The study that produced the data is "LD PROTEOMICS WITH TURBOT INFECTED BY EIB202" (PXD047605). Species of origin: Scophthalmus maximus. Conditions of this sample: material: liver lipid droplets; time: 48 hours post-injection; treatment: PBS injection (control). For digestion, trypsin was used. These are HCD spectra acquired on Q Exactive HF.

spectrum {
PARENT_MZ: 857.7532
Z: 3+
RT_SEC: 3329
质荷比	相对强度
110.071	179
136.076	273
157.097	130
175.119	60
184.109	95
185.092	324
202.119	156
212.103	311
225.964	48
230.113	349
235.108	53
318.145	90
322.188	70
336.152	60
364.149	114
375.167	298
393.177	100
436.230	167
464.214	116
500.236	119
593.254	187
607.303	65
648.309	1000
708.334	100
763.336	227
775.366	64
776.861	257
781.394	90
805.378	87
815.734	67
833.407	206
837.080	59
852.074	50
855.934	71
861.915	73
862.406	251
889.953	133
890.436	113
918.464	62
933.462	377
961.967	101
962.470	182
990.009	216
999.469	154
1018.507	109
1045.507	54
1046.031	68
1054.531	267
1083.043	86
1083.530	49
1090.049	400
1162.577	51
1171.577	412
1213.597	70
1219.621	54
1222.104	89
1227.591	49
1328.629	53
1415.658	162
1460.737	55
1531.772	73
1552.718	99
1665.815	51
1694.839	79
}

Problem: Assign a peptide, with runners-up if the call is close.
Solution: (cam)-ATYAELSILHSDTLHVDPDNFR (prob. 0.85) or another sequence or form (prob. 0.15)

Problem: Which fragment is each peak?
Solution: 175.119 y1, 322.188 y2, 436.230 y3, 648.309 y5, 763.336 y6, 862.406 y7, 999.469 y8, 500.236 y8^2, 1213.597 y10, 607.303 y10^2, 1328.629 y11, 1415.658 y12, 708.334 y12^2, 1552.718 y13, 776.861 y13^2, 1665.815 y14, 833.407 y14^2, 889.953 y15^2, 933.462 y16^2, 990.009 y17^2, 1054.531 y18^2, 1090.049 y19^2, 1171.577 y20^2, 1222.104 y21^2, 230.113 b2, 393.177 b3, 464.214 b4, 593.254 b5, 962.470 b17^2, 1045.507 y18-H2O^2, 1162.577 y20-H2O^2, 212.103 b2-H2O, 375.167 b3-H2O, 775.366 b7-H2O, 202.119 a2, 852.074 parent-NH3^3, 235.108 int. YA, 364.149 int. YAE, 110.071 imm. H, 136.076 imm. Y

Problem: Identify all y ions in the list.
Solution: y1, y2, y3, y5, y6, y7, y8, y10, y11, y12, y13, y14, y15, y16, y17, y18, y19, y20 and y21.

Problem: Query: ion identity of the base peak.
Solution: m/z 648.309 is identified as y5, representing the last 5 residues (PDNFR), charge 1+.

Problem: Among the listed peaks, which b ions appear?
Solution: b2, b3, b4, b5 and b17.